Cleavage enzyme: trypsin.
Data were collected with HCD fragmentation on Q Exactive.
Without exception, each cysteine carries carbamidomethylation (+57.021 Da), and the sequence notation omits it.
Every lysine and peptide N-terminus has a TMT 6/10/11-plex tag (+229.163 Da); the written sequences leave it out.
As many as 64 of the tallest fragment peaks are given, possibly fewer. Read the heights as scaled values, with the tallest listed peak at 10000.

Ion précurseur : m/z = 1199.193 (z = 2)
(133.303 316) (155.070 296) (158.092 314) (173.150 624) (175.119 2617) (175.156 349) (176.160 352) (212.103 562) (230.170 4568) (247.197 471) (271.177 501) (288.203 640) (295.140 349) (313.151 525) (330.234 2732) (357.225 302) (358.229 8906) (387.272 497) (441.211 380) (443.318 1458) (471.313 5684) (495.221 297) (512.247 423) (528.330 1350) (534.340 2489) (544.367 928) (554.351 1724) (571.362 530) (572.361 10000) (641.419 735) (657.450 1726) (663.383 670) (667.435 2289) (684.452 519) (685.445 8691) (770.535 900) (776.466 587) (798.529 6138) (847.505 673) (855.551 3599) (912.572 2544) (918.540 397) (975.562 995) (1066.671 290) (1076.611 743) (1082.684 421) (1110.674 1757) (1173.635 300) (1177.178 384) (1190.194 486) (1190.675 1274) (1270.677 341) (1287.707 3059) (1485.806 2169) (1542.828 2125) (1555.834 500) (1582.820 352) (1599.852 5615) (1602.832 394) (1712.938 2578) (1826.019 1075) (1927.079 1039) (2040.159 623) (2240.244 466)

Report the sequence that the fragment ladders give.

For the precursor at m/z 1199.193 in charge state 2+, the neutral mass is 2396.371 Da.

Take water plus a proton (19.018) as the start and read the y series from the C-terminus:
y1 175.119: +156.101 = R
y2 288.203: +113.084 = L/I
y3 387.272: +99.069 = V
y4 534.340: +147.068 = F
y5 663.383: +129.043 = E
y6 776.466: +113.083 = L/I
y7 847.505: +71.039 = A
y8 918.540: +71.035 = A
y9 975.562: +57.022 = G
y10 1076.611: +101.049 = T
y12 1287.707: +211.096 = possibly N + P (order not shown)
y14 1485.806: +198.099 = possibly P + T (order not shown)
y15 1542.828: +57.022 = G
y16 1599.852: +57.024 = G
y17 1712.938: +113.086 = L/I
y18 1826.019: +113.081 = L/I
y19 1927.079: +101.060 = T
y20 2040.159: +113.080 = L/I
What is left from the last y ion to MH+: 357.22 = Q with the terminal +229.16

b fragments, read from the N-terminus, starting with one proton (1.007):
b1 358.229: +357.222 = Q with the terminal +229.16
b2 471.313: +113.084 = L/I
b3 572.361: +101.048 = T
b4 685.445: +113.084 = L/I
b5 798.529: +113.084 = L/I
b6 855.551: +57.022 = G
b7 912.572: +57.021 = G
b9 1110.674: +198.102 = possibly P + T (order not shown)

These singly charged ions give only part of the sequence: QLTLLGG<gap 198.102><gap 211.096>TGAALEFVLR. Any L could be I.

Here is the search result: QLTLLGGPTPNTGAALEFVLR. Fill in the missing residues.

- PT: calculated 198.100, observed 198.102
- PN: calculated 211.096, observed 211.096
Whole peptide: calculated 2396.363 Da, measured 2396.371.

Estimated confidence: confident, 99%
Assigned peaks: y_1 175.119 | y_2 288.203 | y_3 387.272 | y_4 534.340 | y_5 663.383 | y_6 776.466 | y_7 847.505 | y_8 918.540 | y_9 975.562 | y_10 1076.611 | y_12 1287.707 | y_14 1485.806 | y_15 1542.828 | y_16 1599.852 | y_17 1712.938 | y_18 1826.019 | y_19 1927.079 | y_20 2040.159 | b_1 358.229 | b_2 471.313 | b_3 572.361 | b_4 685.445 | b_5 798.529 | b_6 855.551 | b_7 912.572 | b_9 1110.674 | y_1-NH3 158.092 | y_2-NH3 271.177 | y_11-NH3 1173.635 | y_12-NH3 1270.677 | y_16-NH3 1582.820 | b_3-H2O 554.351 | b_4-H2O 667.435 | a_1 330.234 | a_2 443.318 | a_3 544.367 | a_4 657.450 | a_5 770.535 | a_9 1082.684 | parent-H2O++ 1190.194 | int. PN 212.103 | int. TPN-H2O 295.140 | int. TPN 313.151 | int. PNTGA 441.211 | int. PNTGAA 512.247 | tag ion 230.170